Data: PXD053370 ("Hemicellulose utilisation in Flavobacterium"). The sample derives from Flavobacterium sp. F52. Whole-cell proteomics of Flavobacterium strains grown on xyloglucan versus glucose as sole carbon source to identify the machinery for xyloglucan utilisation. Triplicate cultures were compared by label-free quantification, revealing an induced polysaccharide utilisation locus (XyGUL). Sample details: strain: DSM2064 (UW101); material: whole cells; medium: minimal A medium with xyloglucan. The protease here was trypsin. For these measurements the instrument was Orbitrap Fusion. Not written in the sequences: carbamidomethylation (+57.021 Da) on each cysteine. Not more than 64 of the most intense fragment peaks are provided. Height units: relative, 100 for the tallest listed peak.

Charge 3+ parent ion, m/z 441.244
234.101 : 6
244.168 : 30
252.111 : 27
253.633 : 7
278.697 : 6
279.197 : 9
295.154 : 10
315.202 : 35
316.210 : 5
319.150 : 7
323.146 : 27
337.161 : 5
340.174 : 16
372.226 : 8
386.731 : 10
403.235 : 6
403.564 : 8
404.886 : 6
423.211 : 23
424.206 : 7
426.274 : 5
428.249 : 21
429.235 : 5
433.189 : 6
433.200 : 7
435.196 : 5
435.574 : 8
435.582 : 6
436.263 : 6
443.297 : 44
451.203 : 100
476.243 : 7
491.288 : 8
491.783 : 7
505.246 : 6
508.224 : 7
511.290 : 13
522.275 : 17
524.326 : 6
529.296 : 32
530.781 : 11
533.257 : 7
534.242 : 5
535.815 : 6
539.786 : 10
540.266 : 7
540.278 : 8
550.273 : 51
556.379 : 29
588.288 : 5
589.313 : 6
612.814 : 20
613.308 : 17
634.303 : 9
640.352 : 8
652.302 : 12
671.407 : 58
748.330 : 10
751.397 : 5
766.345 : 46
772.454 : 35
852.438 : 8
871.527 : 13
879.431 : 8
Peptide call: GGHAQVTDLKAPK
Certainty: 0.99
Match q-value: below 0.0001
Protein: Ferritin (ftnA_1, A0A1G5C9Q7)
Residues: 65-77
Precursor neutral mass: 1320.710 Da
Fragment ions: b3-18 (234.10); y2 (244.17); b3 (252.11); y5^2 (278.70); y3 (315.20); b4 (323.15); HAQ internal (337.16); y7^2 (386.73); a5 (423.21); y4-17 (426.27); DLKA internal (428.25); VTDL internal (429.24); b5-18 (433.19); precursor-17^3 (435.57); y8^2 (436.26); y4 (443.30); b5 (451.20); y9-18^2 (491.29); y9-17^2 (491.78); a6 (522.28); b11-18^2 (530.78); y10^2 (535.82); b11^2 (539.79); b6 (550.27); y5 (556.38); b7-17 (634.30); y6 (671.41); b8-18 (748.33); b8 (766.35); y7 (772.45); y8 (871.53); b9 (879.43)